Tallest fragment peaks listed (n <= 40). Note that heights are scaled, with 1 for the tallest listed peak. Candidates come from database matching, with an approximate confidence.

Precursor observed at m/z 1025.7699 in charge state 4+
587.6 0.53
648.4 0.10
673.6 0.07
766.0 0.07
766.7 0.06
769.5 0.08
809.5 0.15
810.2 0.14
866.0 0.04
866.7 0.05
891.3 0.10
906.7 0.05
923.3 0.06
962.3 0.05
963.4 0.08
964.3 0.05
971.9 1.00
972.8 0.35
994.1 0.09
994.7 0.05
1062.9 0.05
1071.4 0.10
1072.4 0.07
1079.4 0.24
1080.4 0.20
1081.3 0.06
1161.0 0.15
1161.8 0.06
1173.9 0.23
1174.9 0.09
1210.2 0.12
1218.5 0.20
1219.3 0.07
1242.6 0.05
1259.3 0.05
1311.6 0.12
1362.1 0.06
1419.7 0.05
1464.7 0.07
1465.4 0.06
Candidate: LNVFK[TMTpro]NDQDTWDYTNPNLSGQGDPGSNPNK[TMTpro]R
Assignment confidence: high, 90%
Could also be: -
PTMs: a TMTpro tag on K5 and a TMTpro tag on K30
Molecular formula: C165[13C]14H273N47[15N]4O59
Calculated mass: 4099.0281 Da
Mass error: +5.5 ppm
From protein: Heterogeneous nuclear ribonucleoprotein L (HNRNPL, P14866)
Protein positions: 273-303
Residues whose order the peaks leave open: L1-K5, N6-T10, T14-N15, G20-Q21, G22-D23, P24-R31
Identified fragments:
  587.6 y8++
  648.4 y16+++
  673.6 y10++
  766.0 y12++
  809.5 y13++
  866.0 y14++
  891.3 b12++
  906.7 b5+
  923.3 y15++
  971.9 y16++
  1071.4 b15-H2O++ or b15-NH3++
  1079.4 y18++
  1161.0 y19++
  1173.9 y8+
  1174.9 y8+ iso1
  1218.5 y20++
  1311.6 y21++

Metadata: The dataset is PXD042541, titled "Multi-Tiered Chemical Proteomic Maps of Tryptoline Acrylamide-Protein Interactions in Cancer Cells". The sample material stems from Homo sapiens. Recorded for this sample: strain: Ramos; material: cells. The protein sample was treated with trypsin for digestion. Precursors were fragmented using CID. MS2 resolution: low (0.5 m/z tolerance).